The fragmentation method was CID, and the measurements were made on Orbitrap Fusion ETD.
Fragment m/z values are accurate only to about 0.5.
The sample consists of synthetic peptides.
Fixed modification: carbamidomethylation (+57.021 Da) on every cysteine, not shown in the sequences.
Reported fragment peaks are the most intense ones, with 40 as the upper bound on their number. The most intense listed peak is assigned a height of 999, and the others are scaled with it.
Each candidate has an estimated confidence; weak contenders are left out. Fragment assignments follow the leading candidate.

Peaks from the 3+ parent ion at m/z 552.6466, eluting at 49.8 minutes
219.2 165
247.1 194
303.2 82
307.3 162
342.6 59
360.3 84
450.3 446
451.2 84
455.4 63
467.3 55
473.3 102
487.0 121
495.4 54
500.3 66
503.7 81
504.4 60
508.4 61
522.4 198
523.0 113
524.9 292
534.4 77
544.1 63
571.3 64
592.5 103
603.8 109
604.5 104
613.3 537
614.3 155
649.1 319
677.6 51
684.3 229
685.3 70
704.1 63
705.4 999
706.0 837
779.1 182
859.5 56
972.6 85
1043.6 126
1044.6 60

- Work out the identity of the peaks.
  m/z 303.2: y2 +QR
m/z 450.3: y3 +F
m/z 613.3: y4 +Y
m/z 307.3: y4++
m/z 684.3: y5 +A
m/z 342.6: y5++
m/z 592.5: y9++
m/z 649.1: y10++ +L
m/z 705.4: y11++ +L
m/z 779.1: y12++ +F
m/z 247.1: b2 +VF
m/z 360.3: b3 +L
m/z 473.3: b4 +L
m/z 859.5: b7 +KEE
m/z 972.6: b8 +L
m/z 487.0: b8++
m/z 1043.6: b9 +A
m/z 522.4: b9++
m/z 603.8: b10++ +Y
m/z 677.6: b11++ +F
m/z 219.2: a2
m/z 451.2: y3 M+1
m/z 614.3: y4 M+1
m/z 685.3: y5 M+1
m/z 1044.6: b9 M+1

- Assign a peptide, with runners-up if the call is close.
  - VFLLKEELAYFQR 99%